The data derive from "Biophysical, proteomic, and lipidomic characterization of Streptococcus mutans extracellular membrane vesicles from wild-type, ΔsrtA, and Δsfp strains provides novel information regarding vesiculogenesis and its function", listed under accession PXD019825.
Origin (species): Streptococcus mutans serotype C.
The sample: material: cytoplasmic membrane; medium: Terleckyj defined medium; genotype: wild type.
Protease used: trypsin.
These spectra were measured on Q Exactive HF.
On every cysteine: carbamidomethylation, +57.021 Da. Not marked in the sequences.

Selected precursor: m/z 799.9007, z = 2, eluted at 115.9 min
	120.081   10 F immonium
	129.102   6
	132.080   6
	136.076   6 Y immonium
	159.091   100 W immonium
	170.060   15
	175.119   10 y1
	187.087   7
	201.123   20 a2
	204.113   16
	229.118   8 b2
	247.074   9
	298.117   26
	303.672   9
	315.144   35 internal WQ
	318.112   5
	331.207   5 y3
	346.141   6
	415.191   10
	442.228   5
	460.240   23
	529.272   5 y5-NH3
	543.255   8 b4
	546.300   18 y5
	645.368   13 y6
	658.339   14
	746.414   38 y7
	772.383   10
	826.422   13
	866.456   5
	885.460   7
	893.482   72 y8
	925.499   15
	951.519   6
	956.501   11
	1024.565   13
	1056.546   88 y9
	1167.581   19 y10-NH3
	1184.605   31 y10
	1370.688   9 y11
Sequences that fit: {"DIWQYFTVNTGVR": 0.99}
Modified residues: none | Molecular formula: C74H107N19O21 | Calculated monoisotopic mass: 1597.7889 Da | Source protein: GMP synthase [glutamine-hydrolyzing] (guaA, Q8DU81) | Location: 435-447 | Order not shown by the fragments: D1-I2, N9-T10, G11-V12
Probable co-eluting peptide: IPSAVLNDVVM(ox)DAVAINPTPTDK (3+, m/z 799.42): y4 460.240, y6 658.339, y7 772.383, y9 956.501